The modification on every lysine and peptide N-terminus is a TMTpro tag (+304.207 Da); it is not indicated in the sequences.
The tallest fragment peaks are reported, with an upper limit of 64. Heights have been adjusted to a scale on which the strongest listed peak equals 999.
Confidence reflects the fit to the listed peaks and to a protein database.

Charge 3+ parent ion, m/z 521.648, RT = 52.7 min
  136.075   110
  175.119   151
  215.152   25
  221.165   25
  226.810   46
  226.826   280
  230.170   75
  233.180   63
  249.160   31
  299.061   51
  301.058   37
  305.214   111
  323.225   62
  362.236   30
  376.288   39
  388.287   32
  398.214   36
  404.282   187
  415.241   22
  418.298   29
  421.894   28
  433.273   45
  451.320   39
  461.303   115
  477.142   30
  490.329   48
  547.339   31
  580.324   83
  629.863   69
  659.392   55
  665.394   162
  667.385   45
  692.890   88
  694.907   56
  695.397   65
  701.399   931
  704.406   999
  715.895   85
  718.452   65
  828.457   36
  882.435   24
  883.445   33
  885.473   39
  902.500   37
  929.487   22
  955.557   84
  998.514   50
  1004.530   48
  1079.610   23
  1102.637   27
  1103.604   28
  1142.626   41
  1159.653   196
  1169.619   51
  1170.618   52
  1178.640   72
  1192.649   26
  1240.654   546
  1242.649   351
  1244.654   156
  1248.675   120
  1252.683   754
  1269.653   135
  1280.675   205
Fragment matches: 175.12: y1 +R, 955.56: y6, 1102.64: y7 +F, 1159.65: y8 +G, 580.32: y8^2+, 404.28: b1 +V, 461.30: b2 +G, 665.39: b4 +FG, 828.46: b5 +Y, 885.47: b6 +G, 659.39: b7^2+ +K, 694.91: b8^2+ +A, 718.45: y4-NH3, 1142.63: y8-NH3, 376.29: a1, 136.08: immonium Y, 305.21: cleaved tag
Sequence: VGFGYGKAR [99%]
Mods: only the fixed ones
Monoisotopic mass: 1561.9226 Da
Intensity explained: 20%
Order taken from the database: none

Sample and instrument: The protein sample was treated with trypsin for digestion. The peptides were measured on Orbitrap Fusion Lumos.